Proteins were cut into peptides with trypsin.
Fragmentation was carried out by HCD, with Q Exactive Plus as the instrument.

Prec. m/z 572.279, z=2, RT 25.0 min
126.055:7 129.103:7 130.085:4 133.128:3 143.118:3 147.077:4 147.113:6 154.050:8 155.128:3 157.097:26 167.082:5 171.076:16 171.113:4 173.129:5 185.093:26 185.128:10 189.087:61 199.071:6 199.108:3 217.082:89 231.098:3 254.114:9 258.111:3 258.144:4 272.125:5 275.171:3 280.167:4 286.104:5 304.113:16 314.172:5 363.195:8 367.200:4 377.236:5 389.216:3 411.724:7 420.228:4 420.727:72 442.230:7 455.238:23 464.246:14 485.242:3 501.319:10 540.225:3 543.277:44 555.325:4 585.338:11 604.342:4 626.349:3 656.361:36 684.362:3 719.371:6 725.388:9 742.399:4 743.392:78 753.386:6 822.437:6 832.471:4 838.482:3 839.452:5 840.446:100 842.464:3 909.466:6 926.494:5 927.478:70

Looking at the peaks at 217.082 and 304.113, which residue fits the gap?
Taking the difference yields 87.031, in agreement with serine (S), residue mass 87.032.

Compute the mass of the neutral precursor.
1142.543 Da, calculated as (m/z − 1.00728) × 2.

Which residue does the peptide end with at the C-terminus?
R = arginine.

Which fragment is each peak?
y1 at 185.128, y2 at 314.172, y3 at 442.230, y4 at 543.277, y5 at 656.361, y6 at 743.392, y7 at 840.446, y7++ at 420.727, y8 at 927.478, y8++ at 464.246, b2 at 217.082, b3 at 304.113, y6-H2O at 725.388, y6-H2O++ at 363.195, y7-H2O at 822.437, y7-H2O++ at 411.724, y8-H2O at 909.466, y8-H2O++ at 455.238, b2-H2O at 199.071, b3-H2O at 286.104, a2 at 189.087, int. SP-CO at 157.097, int. SP-H2O at 167.082, int. SP at 185.093, int. SPS-H2O at 254.114, int. QE at 258.111, int. SPS at 272.125

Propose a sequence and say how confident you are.
SESPSLTQER[+10.0083] (very high, 99%)

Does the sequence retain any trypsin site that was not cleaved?
No.

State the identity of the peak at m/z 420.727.
The ion at m/z 420.727 is y7++, corresponding to the last 7 residues (PSLTQER), charge 2+.

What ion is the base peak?
Ion: y7. m/z: 840.446. Corresponds to the last 7 residues (PSLTQER), charge 1+.